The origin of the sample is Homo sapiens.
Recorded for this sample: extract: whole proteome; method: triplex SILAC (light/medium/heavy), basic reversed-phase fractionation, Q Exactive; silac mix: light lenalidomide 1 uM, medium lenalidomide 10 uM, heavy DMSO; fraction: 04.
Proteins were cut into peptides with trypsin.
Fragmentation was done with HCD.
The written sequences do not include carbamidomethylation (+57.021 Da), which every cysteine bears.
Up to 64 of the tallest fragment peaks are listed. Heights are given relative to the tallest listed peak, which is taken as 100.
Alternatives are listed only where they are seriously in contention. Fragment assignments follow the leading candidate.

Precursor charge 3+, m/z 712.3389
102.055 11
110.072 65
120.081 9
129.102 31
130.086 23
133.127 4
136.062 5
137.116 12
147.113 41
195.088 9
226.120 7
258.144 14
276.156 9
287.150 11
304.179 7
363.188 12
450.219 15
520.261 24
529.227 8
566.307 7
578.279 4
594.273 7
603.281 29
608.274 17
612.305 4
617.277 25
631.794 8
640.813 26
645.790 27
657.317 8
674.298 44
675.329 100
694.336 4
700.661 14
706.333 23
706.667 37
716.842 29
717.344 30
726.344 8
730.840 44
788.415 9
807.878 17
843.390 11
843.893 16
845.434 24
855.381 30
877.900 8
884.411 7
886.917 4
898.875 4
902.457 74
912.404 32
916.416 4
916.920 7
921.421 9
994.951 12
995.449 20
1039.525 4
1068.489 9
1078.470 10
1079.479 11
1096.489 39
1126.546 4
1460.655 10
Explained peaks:
147.113 → y1 +K
276.156 → y2 +E
363.188 → y3 +S
450.219 → y4 +S
578.279 → y6 +GA
675.329 → y7 +P
788.415 → y8 +L
845.434 → y9 +G
902.457 → y10 +G
1039.525 → y11 +H
520.261 → y11^2
1126.546 → y12 +S
612.305 → y13^2 +P
640.813 → y14^2 +G
916.416 → y18^2
304.179 → b2 +FR
566.307 → b4 +YV
726.344 → b5 +C
855.381 → b6 +E
912.404 → b7 +G
1096.489 → b9 +PS
617.277 → b10^2 +H
645.790 → b11^2 +G
674.298 → b12^2 +G
730.840 → b13^2 +L
807.878 → b15^2 +PG
843.390 → b16^2 +A
886.917 → b17^2 +S
994.951 → b19^2 +SE
129.102 → y1-H2O
130.086 → y1-NH3
258.144 → y2-H2O
657.317 → y7-H2O
287.150 → b2-NH3
1078.470 → b9-H2O
608.274 → b10-H2O^2
877.900 → b17-H2O^2
921.421 → b18-H2O^2
884.411 → a7
1068.489 → a9
706.333 → p-H2O^3
706.667 → p-NH3^3
195.088 → int(HG)
226.120 → int(PGA)
529.227 → int(PGASSE)
102.055 → Imm-E
110.072 → Imm-H
120.081 → Imm-F
843.893 → b16^2 iso1
916.920 → y18^2 iso1
995.449 → b19^2 iso1
1079.479 → b9-H2O iso1
Interpretation: FRYVCEGPSHGGLPGASSEK
Reliability: 99%
Modifications: only the fixed ones
Elemental formula: C92H139N27O30S
Error: +2.2 ppm
Matched intensity: 87%
Source protein: Nuclear factor NF-kappa-B p105 subunit (NFKB1, P19838)
Position in protein: 57-76
Organism: Homo sapiens